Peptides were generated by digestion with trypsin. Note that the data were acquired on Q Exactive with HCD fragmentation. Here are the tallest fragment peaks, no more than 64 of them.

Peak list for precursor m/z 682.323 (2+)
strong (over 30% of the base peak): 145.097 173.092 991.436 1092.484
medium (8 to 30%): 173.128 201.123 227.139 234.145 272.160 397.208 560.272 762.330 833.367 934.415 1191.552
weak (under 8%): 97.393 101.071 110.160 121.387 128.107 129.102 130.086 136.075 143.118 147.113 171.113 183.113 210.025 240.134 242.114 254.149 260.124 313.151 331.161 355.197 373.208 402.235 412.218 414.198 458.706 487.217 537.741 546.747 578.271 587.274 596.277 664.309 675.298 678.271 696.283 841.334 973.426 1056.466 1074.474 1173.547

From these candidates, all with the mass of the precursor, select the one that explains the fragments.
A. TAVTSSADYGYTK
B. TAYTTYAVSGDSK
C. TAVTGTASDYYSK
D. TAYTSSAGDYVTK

Choose C, TAVTGTASDYYSK. A count of matched b and y ions gives 9 for A, 5 for B, 16 for C and 4 for D.

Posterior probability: 0.99
Assignments:
129.102: y1-H2O
130.086: y1-NH3
136.075: imm(Y)
143.118: int(AV-CO)
145.097: a2
147.113: y1
171.113: int(AV)
173.092: b2
173.128: int(VT-CO)
183.113: int(VT-H2O)
201.123: int(VT)
234.145: y2
242.114: int(TGT-H2O)
254.149: b3-H2O
260.124: int(TGT)
272.160: b3
331.161: int(TGTA)
355.197: b4-H2O
373.208: b4
397.208: y3
412.218: b5-H2O
458.706: y8-H2O 2+
487.217: y9-H2O 2+
537.741: y10-H2O 2+
546.747: y10 2+
560.272: y4
587.274: y11-H2O 2+
596.277: y11 2+
675.298: y5
762.330: y6
833.367: y7
934.415: y8
973.426: y9-H2O
991.436: y9
1074.474: y10-H2O
1092.484: y10
1173.547: y11-H2O
1191.552: y11